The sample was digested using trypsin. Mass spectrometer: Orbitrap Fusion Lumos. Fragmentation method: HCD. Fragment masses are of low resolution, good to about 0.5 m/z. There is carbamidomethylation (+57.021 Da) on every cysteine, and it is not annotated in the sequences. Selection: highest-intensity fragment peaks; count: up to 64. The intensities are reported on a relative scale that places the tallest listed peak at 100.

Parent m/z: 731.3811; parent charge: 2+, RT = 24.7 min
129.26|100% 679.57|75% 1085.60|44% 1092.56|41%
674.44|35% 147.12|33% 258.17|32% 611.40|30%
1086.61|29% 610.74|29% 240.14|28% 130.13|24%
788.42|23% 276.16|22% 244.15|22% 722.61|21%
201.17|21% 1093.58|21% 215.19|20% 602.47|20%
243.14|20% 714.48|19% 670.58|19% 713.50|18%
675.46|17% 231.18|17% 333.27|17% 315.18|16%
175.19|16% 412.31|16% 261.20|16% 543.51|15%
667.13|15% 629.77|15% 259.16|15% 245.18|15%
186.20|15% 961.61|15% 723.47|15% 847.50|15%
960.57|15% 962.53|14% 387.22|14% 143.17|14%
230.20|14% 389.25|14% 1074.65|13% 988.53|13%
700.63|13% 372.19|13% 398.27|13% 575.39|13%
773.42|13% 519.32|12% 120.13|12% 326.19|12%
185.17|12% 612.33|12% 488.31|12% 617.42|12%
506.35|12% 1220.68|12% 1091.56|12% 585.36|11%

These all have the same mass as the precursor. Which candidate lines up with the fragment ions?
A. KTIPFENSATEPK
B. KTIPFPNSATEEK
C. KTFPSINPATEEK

C; KTFPSINPATEEK. Tally of matched b and y ions: 5 for A, 6 for B and 10 for C.

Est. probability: 0.99
Fragment annotation: 120.13: imm. F; 129.26: y1-H2O; 147.12: y1; 230.20: b2; 258.17: y2-H2O; 276.16: y2; 387.22: y3-H2O; 488.31: y4-H2O; 506.35: y4; 543.51: y10 2+; 674.44: y6 or b6; 722.61: prec-H2O 2+; 788.42: y7 or b7; 988.53: y9; 1085.60: y10; 1086.61: y10 isotope